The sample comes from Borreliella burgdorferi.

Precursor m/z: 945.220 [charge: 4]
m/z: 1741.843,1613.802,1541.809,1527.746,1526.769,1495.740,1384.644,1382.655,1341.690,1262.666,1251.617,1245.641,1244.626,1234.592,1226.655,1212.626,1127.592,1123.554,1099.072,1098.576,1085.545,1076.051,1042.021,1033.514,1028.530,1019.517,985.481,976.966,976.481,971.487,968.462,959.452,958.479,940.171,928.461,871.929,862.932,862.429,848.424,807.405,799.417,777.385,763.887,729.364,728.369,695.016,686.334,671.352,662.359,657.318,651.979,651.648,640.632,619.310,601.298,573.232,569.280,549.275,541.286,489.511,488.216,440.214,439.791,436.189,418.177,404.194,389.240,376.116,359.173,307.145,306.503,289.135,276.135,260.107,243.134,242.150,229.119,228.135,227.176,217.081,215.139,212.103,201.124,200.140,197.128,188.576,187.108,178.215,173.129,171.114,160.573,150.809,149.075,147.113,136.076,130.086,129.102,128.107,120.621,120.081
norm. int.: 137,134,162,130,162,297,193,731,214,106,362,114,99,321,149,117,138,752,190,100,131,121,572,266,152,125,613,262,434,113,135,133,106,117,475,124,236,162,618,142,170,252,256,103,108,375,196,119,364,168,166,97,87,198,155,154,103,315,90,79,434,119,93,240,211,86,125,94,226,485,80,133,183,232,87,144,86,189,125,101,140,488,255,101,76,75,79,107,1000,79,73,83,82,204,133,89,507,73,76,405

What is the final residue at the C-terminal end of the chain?
K (lysine).

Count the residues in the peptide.
The peptide has 33 residues.

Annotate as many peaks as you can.
y1 +K: 147.113
y2 +C(+57.02): 307.145
y3 +E: 436.189
y4 +L: 549.275
y5 +L: 662.359
y6 +D: 777.385
y7 +A: 848.424
y8 +Q: 976.481
y9 +F: 1123.554
y10 +Q: 1251.617
y11 +M: 1382.655
y12 +L: 1495.740
b2 +SI: 201.124
b13: 1541.809
b18 2+: 971.487
b20 2+ +NN: 1085.545
y1-H2O: 129.102
y1-NH3: 130.086
y2-H2O: 289.135
y3-H2O: 418.177
y8-H2O: 958.479
y8-NH3: 959.452
y10-NH3: 1234.592
b5-H2O: 541.286
b19-H2O 2+: 1019.517
a2: 173.129
int(NL-CO): 200.140
int(PN): 212.103
int(EI-CO): 215.139
int(LL): 227.176
int(NL): 228.135
int(DL): 229.119
int(IQ): 242.150
int(EI): 243.134
int(MQ): 260.107
int(QF): 276.135
int(PNF): 359.173
int(QFQ): 404.194
int(PNFE): 488.216
int(PNFEI): 601.298
int(PNFEIQ): 729.364
immonium F: 120.081

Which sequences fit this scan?
SIPNFEIQELRVDGGASQNNLLMQFQADLLEC(+57.02)K, very high, 99%

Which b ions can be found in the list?
b2, b13, b18 and b20.

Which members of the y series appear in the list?
y1, y2, y3, y4, y5, y6, y7, y8, y9, y10, y11 and y12.

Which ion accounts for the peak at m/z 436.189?
At m/z 436.189: y3, corresponding to the last 3 residues (ECK), charge 1+.